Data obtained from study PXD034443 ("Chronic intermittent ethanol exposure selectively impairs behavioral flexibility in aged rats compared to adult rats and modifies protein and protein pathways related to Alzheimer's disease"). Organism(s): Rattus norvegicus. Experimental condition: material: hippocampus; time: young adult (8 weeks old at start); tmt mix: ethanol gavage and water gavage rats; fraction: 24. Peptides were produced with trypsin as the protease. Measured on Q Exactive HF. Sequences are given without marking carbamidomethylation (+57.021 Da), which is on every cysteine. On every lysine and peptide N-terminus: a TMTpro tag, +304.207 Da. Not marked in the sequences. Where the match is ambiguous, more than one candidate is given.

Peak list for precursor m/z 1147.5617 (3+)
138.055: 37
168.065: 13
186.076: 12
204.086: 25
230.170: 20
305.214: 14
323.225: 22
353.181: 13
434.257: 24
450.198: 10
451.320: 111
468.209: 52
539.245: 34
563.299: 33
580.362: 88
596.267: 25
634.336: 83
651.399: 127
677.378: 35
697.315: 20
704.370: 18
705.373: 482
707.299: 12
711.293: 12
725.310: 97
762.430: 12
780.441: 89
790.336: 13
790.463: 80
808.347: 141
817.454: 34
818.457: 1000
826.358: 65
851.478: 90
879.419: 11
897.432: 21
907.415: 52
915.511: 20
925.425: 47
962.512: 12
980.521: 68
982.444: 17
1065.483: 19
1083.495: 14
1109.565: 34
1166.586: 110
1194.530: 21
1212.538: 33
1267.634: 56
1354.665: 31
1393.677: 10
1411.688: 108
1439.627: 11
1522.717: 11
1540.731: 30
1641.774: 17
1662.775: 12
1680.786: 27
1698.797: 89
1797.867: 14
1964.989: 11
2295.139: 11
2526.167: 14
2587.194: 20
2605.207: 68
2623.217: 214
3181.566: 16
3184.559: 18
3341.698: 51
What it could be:
  EEAAIPPGTDAGETVGTEGSTGEEAEAEK | near certain
Chemical formula: C131[13C]14H232N32[15N]4O59
Precursor error: +0.6 ppm
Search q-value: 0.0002
Protein match: Amphiphysin (Amph, O08838)
Location: 458-486
Taxon: Rattus norvegicus
Observed mass: 3439.663 Da
Residues whose order the peaks leave open: P7-T14
Annotated peaks: whole tag 305.214; int(PPGT) 353.181; b1 434.257; y1 451.320; int(PPGTD) 468.209; int(PPGTDA) 539.245; b2 563.299; y2 580.362; b3 634.336; y3 651.399; a4 677.378; b4 705.373; y4-H2O 762.430; y4 780.441; a5 790.463; b5 818.457; y5 851.478; b6 915.511; y6-H2O 962.512; y6 980.521; y7 1109.565; y8 1166.586; y9 1267.634; y10 1354.665; y11-H2O 1393.677; y11 1411.688; y12-H2O 1522.717; y12 1540.731; y13 1641.774; y14-H2O 1680.786; y14 1698.797; y15 1797.867; y23 2526.167; y24-H2O 2605.207; y24 2623.217